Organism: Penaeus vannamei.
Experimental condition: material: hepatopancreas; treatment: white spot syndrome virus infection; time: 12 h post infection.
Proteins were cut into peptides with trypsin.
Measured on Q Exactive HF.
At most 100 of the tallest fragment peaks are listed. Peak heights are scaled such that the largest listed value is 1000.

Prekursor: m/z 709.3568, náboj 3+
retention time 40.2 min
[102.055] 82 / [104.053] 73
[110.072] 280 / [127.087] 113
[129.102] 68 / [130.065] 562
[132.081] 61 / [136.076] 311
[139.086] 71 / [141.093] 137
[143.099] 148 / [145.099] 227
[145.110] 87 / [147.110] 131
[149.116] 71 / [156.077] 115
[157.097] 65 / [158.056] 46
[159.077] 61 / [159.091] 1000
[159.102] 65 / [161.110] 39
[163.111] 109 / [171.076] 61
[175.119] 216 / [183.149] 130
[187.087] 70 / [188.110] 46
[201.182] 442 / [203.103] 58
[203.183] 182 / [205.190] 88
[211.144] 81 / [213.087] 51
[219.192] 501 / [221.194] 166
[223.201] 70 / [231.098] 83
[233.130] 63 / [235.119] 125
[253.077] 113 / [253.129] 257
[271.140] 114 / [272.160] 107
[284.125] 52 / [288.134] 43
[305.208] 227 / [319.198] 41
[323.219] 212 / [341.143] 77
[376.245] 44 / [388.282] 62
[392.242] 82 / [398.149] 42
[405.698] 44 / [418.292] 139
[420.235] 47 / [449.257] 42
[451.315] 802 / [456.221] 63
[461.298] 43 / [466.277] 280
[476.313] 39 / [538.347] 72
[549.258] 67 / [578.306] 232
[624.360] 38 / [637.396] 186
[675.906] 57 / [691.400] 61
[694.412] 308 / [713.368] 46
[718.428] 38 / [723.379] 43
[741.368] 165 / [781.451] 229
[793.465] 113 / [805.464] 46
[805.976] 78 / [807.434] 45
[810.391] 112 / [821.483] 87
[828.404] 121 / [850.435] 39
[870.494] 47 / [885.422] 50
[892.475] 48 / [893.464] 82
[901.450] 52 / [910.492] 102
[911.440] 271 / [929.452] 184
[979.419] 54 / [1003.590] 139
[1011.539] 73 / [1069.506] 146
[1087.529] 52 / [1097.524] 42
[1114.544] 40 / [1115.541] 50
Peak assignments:
E immonium	102.055
Y immonium	136.076
W immonium	159.091
y2++	319.198
b1	392.242
y1	451.315
b3	578.306
y2	637.396
y3	694.412
b4	741.368
y4	781.451
b5-H2O	810.391
b5	828.404
y5-H2O	892.475
y5-NH3	893.464
a6	901.450
y5	910.492
b6-H2O	911.440
b6	929.452
y6	1011.539
a7	1087.529
b7-H2O	1097.524
b7	1115.541
What it could be:
1. [+304.2054]-SGEYSTWTESGWK[+304.2054] 0.99
Modified residues: an iTRAQ 8-plex tag on the N-terminus and an iTRAQ 8-plex tag on K13; Mass error: -4.3 ppm; Matched intensity: 36%; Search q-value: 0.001; From protein: Nicastrin (C7M84_005693, A0A423TH14); Taxon: Penaeus vannamei